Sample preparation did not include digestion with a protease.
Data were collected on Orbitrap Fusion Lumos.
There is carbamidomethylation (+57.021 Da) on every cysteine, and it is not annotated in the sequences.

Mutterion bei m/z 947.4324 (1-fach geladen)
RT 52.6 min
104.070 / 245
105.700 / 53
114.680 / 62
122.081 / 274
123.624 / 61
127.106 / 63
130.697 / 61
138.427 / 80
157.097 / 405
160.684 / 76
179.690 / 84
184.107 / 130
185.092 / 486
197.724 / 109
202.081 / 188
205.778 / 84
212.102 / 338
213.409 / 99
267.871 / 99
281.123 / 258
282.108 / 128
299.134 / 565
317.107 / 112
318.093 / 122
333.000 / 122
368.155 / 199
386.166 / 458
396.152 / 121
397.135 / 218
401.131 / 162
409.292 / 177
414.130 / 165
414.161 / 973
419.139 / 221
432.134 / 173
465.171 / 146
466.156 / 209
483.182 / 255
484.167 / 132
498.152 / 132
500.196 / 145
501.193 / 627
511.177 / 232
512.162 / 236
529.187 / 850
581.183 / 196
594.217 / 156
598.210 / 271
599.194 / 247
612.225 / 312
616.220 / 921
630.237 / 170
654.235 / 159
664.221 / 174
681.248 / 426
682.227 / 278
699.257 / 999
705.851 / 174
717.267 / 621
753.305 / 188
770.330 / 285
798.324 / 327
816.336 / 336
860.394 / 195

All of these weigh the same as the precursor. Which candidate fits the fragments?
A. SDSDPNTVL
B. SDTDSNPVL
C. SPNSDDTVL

Choice C, SPNSDDTVL. Match counts for b and y ions: 4 for A, 4 for B and 8 for C.

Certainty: near certain, 99%
Peak assignments: 157.097 a2, 184.107 internal PN-CO, 185.092 b2, 202.081 internal NS, 212.102 internal PN, 299.134 b3, 317.107 internal NSD, 318.093 internal SDD, 368.155 b4-H2O, 386.166 b4, 414.161 internal PNSD, 419.139 internal SDDT, 432.134 internal NSDD, 483.182 b5-H2O, 484.167 b5-NH3, 501.193 b5, 529.187 internal PNSDD, 598.210 b6-H2O, 599.194 b6-NH3, 616.220 b6, 630.237 internal PNSDDT, 699.257 b7-H2O, 717.267 b7, 798.324 b8-H2O, 816.336 b8, 860.394 y8